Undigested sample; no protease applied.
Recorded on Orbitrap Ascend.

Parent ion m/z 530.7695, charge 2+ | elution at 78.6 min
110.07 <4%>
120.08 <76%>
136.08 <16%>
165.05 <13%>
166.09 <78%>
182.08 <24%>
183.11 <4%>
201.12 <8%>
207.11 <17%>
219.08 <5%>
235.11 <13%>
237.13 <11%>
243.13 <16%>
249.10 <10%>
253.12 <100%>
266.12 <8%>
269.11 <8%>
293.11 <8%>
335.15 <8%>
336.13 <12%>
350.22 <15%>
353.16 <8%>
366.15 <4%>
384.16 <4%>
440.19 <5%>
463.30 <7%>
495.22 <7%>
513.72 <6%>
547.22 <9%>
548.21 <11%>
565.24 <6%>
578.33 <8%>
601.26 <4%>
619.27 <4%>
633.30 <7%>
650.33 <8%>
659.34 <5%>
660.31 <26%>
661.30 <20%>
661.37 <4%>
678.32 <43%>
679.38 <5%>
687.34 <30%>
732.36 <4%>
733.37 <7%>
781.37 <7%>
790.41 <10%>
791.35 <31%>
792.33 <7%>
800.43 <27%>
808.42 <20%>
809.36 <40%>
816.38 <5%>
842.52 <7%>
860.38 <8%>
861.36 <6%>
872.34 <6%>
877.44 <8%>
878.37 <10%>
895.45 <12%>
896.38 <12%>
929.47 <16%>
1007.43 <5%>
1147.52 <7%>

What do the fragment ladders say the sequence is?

The precursor sits at m/z 530.7695 with charge 2+, so the neutral mass is 1059.524 Da.

b ladder, read from the N-terminal end, beginning with a proton (1.007):
b2 237.13: +236.12 = possibly H + V (order not shown)
b3 350.22: +113.09 = L/I
b4 463.30: +113.08 = L/I
b5 578.33: +115.03 = D
b6 679.38: +101.05 = T
b7 808.42: +129.04 = E
b8 895.45: +87.03 = S
MH+ less water exceeds the last b ion by 147.07, corresponding to F

Combined: [236.12 Da]LLDTESF. These steps give only the mass of each gap. Mass does not tell L from I, so L stands for either.

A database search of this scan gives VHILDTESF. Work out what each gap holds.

236.12 Da is VH, whose residues add up to 236.127.
Total: 1059.524 Da calculated, 1059.524 Da from the precursor.

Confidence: 99%
Interpreted peaks:
* 110.07 = imm(H)
* 120.08 = imm(F)
* 166.09 = y1+
* 235.11 = y2-H2O+
* 237.13 = b2+
* 253.12 = y2+
* 350.22 = b3+
* 463.30 = b4+
* 578.33 = b5+
* 661.37 = b6-H2O+
* 679.38 = b6+
* 790.41 = b7-H2O+
* 808.42 = b7+
* 877.44 = b8-H2O+
* 895.45 = b8+
Likely interfering peptide: QHSPDLMSF, 2+, precursor 531.24. Ions: b2+ 266.12, b3+ 353.16, y3+ 384.16, b5+ 565.24, b6+ 678.32, b7+ 809.36